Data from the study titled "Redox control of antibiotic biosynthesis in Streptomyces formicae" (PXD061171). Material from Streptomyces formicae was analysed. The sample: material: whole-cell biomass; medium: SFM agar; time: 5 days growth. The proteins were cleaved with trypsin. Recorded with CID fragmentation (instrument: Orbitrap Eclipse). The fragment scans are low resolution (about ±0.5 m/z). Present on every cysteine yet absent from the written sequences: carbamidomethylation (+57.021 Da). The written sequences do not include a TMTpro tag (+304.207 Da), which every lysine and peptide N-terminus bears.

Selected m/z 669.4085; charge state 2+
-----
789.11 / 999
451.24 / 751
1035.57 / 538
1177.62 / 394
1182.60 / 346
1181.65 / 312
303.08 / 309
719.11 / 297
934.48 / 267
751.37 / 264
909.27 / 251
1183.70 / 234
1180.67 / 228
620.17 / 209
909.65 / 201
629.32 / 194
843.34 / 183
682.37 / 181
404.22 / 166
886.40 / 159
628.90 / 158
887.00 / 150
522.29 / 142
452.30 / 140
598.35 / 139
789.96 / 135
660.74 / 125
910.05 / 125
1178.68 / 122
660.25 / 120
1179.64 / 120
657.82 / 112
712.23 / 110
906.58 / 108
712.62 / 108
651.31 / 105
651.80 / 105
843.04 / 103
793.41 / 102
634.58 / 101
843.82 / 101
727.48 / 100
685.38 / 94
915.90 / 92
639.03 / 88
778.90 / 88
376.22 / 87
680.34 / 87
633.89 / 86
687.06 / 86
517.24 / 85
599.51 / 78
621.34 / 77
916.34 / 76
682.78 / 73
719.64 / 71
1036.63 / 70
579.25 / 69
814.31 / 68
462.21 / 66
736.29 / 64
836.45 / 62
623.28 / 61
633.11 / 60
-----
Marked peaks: 1035.57: b6; 303.08: y2; 934.48: y7; 404.22: b1; 660.25: prec-H2O^2; 906.58: b5; 793.41: b4; 376.22: a1; 680.34: b3; 517.24: b2; 916.34: y7-H2O; 1036.63: b6 isotope
Assignment: VLYLIEQR, fairly confident, 90%
Mods: only the fixed ones
Elemental formula: C56[13C]7H105N13[15N]2O16
Error: -1.1 ppm
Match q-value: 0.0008
From protein: NACHT domain-containing protein (KY5_7611, A0A291QLQ7)
Observed mass: 1336.802 Da
Residues whose order the peaks leave open: Q7-R8